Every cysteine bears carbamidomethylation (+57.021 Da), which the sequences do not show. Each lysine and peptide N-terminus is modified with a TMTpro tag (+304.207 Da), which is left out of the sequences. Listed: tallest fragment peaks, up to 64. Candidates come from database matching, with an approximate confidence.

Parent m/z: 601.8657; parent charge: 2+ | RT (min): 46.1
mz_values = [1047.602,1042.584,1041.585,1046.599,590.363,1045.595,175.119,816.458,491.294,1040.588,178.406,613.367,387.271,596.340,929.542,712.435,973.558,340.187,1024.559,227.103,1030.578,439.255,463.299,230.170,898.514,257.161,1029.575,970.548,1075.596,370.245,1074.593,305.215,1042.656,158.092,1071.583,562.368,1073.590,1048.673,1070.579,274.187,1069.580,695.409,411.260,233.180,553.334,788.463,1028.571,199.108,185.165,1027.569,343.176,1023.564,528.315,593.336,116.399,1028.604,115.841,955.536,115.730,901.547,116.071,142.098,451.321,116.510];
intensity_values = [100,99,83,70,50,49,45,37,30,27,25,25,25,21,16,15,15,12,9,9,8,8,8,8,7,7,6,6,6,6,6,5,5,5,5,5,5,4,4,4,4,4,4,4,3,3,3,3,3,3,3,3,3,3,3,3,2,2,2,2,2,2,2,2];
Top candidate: WVPELVR
Match confidence: 0.98
Elemental formula: C51[13C]7H92N12[15N]2O13
Monoisotopic mass: 1201.7144 Da
Share of listed intensity explained: 35%
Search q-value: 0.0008
Source protein: Isoleucine--tRNA ligase, cytoplasmic (IARS1, P41252)
Location: 435-441
Species: Homo sapiens
Residues the ladder does not order: P3-E4
Explained peaks:
- y1, 175.119
- y2, 274.187
- y3, 387.271
- y5, 613.367
- y6, 712.435
- b1, 491.294
- b2, 590.363
- b4, 816.458
- b5, 929.542
- b6, 1028.604
- y1-NH3, 158.092
- y2-NH3, 257.161
- y3-NH3, 370.245
- y5-NH3, 596.340
- y6-NH3, 695.409
- a1, 463.299
- a2, 562.368
- a4, 788.463
- a5, 901.547
- internal PEL, 340.187
- internal VPEL, 439.255
- tag ion, 305.215

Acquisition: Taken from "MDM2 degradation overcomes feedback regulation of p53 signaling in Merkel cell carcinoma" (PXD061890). The sample comes from Homo sapiens. The enzyme used for digestion was trypsin. Spectra from Orbitrap Fusion Lumos, fragmentation method HCD.